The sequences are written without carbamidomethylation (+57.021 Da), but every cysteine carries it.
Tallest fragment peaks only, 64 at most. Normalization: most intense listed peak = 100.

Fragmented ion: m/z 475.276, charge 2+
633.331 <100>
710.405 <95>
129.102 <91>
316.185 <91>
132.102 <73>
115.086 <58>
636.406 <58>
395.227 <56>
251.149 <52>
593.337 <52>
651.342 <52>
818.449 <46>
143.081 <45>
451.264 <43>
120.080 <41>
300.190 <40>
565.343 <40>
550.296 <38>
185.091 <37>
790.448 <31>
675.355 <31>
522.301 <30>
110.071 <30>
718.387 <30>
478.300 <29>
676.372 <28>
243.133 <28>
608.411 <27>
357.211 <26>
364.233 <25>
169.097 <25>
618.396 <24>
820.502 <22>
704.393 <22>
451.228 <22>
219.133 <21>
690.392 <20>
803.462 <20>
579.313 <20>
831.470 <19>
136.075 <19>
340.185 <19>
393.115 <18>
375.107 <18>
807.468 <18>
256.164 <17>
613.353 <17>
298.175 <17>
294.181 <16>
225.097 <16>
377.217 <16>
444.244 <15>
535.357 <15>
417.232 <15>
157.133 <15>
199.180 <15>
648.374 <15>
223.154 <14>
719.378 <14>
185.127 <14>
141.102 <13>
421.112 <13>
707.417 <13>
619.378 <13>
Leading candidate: AALLHSPQL
Probability: 99%
Mods: none
Cleavages seen: 6 of 8
From protein: Protein NCBP2AS2 (NCBP2AS2, Q69YL0)
Protein positions: 8-16
Measured neutral mass: 948.537 Da
Order not shown by the fragments: L4-H5
Fragment assignments:
132.102,y1
115.086,a2
593.337,b6
818.449,b8
143.081,b2
451.264,internal LLHS
565.343,a6
790.448,y7-NH3
110.071,imm(H)
676.372,y6-H2O
243.133,y2-NH3
357.211,y3
364.233,internal LLH
690.392,b7
340.185,y3-NH3
807.468,y7
256.164,b3
444.244,y4

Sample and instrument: Recorded for this sample: organism: Homo sapiens infected with Mycobacterium bovis BCG; strain: THP-1; material: macrophage-like cells (PMA-differentiated); treatment: infection with BCG-GFP; extract: HLA class I-bound peptides (W6/32 immunoprecipitation); fraction: pooled odd HPLC fractions. Enzyme field: none; sample not digested. The experiment used Orbitrap Fusion Lumos as its mass spectrometer.